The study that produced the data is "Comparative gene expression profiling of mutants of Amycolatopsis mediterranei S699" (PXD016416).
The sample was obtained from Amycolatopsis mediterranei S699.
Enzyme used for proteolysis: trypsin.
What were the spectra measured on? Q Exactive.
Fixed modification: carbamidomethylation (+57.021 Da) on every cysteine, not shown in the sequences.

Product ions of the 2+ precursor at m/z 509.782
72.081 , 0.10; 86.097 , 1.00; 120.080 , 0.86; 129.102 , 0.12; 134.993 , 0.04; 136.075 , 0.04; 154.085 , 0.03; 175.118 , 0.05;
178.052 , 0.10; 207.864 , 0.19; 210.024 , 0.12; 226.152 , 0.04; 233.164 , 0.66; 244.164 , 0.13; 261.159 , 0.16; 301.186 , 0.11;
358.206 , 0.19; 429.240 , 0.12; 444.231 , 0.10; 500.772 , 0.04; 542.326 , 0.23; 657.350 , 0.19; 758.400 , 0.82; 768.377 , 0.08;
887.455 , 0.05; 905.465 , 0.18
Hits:
1. LFTDLAGGPK: very strong
PTMs: none
Elemental formula: C47H75N11O14
Organism: Amycolatopsis mediterranei
Ions assigned:
86.097  imm L/I
120.080  imm F
758.400  y8
233.164  a2
542.326  y6
358.206  y4
657.350  y7
905.465  y9
261.159  b2
244.164  y2
429.240  y5
129.102  y1-H2O
301.186  y3
444.231  y9-H2O 2+
887.455  y9-H2O
500.772  p-H2O 2+
226.152  y2-H2O